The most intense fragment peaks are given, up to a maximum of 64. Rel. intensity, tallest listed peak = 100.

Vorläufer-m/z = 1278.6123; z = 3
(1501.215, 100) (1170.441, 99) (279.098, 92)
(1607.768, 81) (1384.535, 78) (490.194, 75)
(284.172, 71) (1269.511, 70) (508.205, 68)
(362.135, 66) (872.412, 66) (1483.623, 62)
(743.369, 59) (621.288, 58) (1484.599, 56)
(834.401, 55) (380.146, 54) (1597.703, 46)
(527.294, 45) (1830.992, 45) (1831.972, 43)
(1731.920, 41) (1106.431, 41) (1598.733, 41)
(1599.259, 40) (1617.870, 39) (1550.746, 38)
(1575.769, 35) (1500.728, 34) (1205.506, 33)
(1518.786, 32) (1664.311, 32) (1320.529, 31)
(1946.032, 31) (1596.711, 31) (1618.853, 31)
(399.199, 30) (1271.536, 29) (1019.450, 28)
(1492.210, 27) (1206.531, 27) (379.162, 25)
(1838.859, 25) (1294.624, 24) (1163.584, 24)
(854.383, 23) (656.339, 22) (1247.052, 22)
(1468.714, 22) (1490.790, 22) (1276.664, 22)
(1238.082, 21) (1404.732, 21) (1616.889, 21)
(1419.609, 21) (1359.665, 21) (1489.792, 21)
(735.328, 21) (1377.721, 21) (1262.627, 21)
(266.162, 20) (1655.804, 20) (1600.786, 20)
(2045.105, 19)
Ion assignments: [(284.17, "y2 +HK"), (399.20, "y3 +D"), (527.29, "y4 +K"), (656.34, "y5 +E"), (743.37, "y6 +S"), (872.41, "y7 +E"), (1019.45, "y8 +M(+15.99)"), (1170.44, "y9 +C(+47.98)"), (1269.51, "y10 +V"), (1384.54, "y11 +D"), (279.10, "b2 +DY"), (380.15, "b3 +T"), (508.21, "b4 +Q"), (621.29, "b5 +I"), (735.33, "b6 +N"), (834.40, "b7 +V"), (266.16, "y2-H2O"), (1205.51, "y10-CH4SO"), (1419.61, "y12-CH4SO"), (1492.21, "y26-NH3²⁺"), (362.14, "b3-H2O"), (490.19, "b4-H2O")]
Peptide: DYTQINVGNLELSANHNILQIVDVC(+47.98)M(+15.99)ESEKDHK - 90%
Modified residues: trioxidation on C25 and oxidation on M26; Molecular formula: C160H257N45O60S2; Monoisotopic mass: 3832.7884 Da; Matched intensity: 45%; Backbone bonds with an ion: 16 of 32; Species: Homo sapiens

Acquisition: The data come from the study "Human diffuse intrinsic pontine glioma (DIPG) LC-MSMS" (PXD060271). The origin of the sample is Homo sapiens. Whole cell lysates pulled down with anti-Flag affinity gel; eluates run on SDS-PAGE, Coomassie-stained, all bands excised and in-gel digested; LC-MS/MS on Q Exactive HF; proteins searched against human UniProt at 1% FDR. Digest: trypsin. Recorded with HCD fragmentation (instrument: Q Exactive HF).